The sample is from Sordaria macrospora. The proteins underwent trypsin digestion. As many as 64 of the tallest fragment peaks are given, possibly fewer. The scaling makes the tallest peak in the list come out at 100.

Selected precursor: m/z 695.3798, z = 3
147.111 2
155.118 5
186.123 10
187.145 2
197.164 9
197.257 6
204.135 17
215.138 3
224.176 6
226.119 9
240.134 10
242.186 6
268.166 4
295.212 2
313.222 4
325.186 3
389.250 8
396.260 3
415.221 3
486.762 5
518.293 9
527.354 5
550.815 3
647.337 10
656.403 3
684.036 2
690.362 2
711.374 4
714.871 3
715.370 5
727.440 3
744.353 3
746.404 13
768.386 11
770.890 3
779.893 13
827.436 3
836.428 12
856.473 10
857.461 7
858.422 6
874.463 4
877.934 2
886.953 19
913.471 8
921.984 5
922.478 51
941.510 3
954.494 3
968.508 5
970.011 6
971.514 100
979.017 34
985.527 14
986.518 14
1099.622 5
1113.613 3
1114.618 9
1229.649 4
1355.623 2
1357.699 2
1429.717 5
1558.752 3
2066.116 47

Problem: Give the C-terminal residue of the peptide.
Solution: It is lysine (K).

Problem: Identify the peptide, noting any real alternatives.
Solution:
1. KLATLEAEEKPQVEEGKGK: firm, 99%

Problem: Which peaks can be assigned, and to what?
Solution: y1+ at 147.11 | y2-H2O+ at 186.12 | int. TL-CO at 187.15 | y2+ at 204.14 | int. TL at 215.14 | b2-H2O+ at 224.18 | int. PQ at 226.12 | b2+ at 242.19 | b3-H2O+ at 295.21 | b3+ at 313.22 | int. PQV at 325.19 | y4+ at 389.25 | b4-H2O+ at 396.26 | int. ATLE at 415.22 | y5+ at 518.29 | b5+ at 527.35 | y6+ at 647.34 | b6+ at 656.40 | y13++ at 714.87 | b7+ at 727.44 | y7+ at 746.40 | b8+ at 856.47 | y8+ at 874.46 | y16-NH3++ at 877.93 | y17-NH3++ at 913.47 | y17++ at 921.98 | y9-NH3+ at 954.49 | y18-NH3++ at 970.01 | y9+ at 971.51 | b9+ at 985.53 | y10+ at 1099.62 | b10+ at 1113.61 | y12+ at 1357.70

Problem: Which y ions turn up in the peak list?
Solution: y1, y2, y4, y5, y6, y7, y8, y9, y10, y12, y13 and y17.

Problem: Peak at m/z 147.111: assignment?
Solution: m/z 147.111 corresponds to y1+, i.e. the last residue (K), charge 1+.

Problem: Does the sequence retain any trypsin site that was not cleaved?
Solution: Yes: after K1 and K17 (2 in all).